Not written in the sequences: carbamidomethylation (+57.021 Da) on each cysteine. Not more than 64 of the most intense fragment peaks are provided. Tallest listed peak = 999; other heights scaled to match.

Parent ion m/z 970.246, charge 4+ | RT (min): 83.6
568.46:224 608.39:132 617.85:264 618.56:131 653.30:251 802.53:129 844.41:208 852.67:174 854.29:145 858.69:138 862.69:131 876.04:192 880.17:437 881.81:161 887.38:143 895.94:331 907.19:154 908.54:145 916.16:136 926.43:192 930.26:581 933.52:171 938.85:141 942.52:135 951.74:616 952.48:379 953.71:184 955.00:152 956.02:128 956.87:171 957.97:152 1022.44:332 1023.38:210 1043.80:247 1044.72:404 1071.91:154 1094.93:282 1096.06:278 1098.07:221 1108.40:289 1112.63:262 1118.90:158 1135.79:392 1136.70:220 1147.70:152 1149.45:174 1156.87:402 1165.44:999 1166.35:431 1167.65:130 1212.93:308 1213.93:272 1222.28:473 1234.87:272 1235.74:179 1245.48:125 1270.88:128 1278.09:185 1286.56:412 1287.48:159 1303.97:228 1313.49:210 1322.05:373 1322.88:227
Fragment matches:
| m/z | ion |
|---|---|
| 880.17 | y17++ |
| 930.26 | y18++ +T |
| 1044.72 | y20++ +EV |
| 1165.44 | y22++ +NQ |
| 1222.28 | y23++ +L |
| 1286.56 | y24++ +E |
| 1322.05 | y25++ +A |
| 908.54 | b9 |
| 942.52 | y9-H2O |
| 951.74 | b18-H2O++ |
Likeliest peptide: VPTPN[Deamidated]VSLVDLVAELNQEVTAEEVN[Deamidated]AALKEAAEGDLK (prob. 0.45); or VPTPNVSLVDLVAELNQEVTAEEVN[Deamidated]AALKEAAEGDLK with an M+1 precursor (prob. 0.25)
Measured neutral mass: 3876.955 Da

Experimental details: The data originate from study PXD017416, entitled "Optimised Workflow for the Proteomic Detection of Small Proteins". Organism: Bacillus subtilis subsp. subtilis str. 168. The enzyme used for digestion was trypsin. Fragmentation was carried out by CID. Fragment m/z values are accurate only to about 0.5.